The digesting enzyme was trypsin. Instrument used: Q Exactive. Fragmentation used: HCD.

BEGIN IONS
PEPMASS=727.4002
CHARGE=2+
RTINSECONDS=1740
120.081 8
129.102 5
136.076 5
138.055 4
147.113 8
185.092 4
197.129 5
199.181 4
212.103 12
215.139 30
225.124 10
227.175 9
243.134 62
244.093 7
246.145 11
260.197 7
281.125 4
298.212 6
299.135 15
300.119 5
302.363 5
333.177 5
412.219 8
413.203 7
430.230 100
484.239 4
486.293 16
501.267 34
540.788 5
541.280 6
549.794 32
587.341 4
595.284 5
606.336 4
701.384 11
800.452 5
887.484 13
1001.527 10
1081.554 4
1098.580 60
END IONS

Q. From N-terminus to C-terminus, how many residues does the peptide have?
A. Residues: 13.

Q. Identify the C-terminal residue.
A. K, lysine.

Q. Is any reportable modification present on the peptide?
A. No.

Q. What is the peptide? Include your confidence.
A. ELIPNSVNTPEIK (prob. 99%)

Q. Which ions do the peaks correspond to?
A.
y1+: 147.113
y2+: 260.197
y4+: 486.293
y5+: 587.341
y6+: 701.384
y7+: 800.452
y8+: 887.484
y9+: 1001.527
y9++: 501.267
y10+: 1098.580
y10++: 549.794
y11++: 606.336
b2+: 243.134
y1-H2O+: 129.102
y10-NH3+: 1081.554
y10-H2O++: 540.788
y10-NH3++: 541.280
b2-H2O+: 225.124
a2+: 215.139
LI-CO internal: 199.181
PN internal: 212.103
LI internal: 227.175
PNS-H2O internal: 281.125
PNS internal: 299.135
IPNS internal: 412.219

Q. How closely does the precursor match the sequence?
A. Calculation gives m/z 727.3985, hence an error of +2.4 ppm.

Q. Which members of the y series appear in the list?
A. y1, y2, y4, y5, y6, y7, y8, y9, y10 and y11.

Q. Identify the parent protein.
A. phosphomannomutase (manB, A0A378KB27), residues 364 to 376 (other genes whose proteins hold it: 6).

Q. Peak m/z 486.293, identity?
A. Identity of m/z 486.293: y4+ - the last 4 residues (PEIK), charge 1+.